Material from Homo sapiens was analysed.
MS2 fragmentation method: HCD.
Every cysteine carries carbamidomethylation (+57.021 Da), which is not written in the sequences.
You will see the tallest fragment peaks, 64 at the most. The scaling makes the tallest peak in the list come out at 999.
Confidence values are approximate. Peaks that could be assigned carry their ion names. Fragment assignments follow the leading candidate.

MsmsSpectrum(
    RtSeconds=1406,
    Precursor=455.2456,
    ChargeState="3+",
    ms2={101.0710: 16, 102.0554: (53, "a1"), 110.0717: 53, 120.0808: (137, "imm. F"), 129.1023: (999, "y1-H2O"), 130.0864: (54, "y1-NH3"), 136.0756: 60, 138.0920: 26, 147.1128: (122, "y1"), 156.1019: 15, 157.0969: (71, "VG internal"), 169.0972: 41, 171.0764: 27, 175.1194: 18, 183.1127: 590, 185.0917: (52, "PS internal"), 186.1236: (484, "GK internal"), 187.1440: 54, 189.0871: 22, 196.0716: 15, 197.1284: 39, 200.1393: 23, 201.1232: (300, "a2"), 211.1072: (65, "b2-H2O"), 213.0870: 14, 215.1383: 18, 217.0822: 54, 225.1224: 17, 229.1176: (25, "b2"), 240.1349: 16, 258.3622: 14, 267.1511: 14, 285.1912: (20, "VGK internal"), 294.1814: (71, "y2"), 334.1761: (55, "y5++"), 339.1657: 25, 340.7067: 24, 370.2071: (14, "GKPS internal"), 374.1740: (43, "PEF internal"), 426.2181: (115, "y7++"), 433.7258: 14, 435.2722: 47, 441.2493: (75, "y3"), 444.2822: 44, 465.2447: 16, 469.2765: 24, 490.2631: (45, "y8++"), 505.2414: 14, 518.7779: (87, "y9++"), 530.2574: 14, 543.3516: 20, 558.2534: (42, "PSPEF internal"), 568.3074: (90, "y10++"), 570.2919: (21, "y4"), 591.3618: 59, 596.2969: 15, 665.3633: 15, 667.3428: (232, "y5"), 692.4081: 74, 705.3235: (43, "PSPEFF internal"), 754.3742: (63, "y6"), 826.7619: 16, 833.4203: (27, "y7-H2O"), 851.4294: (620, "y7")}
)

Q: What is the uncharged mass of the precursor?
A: Result 1362.715 Da; calc: (m/z − 1.00728) × 3.

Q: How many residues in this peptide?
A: Length: 12 residues.

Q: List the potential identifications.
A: EVVGKPSPEFFK (very high)

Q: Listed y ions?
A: y1, y2, y3, y4, y5, y6, y7, y8, y9 and y10.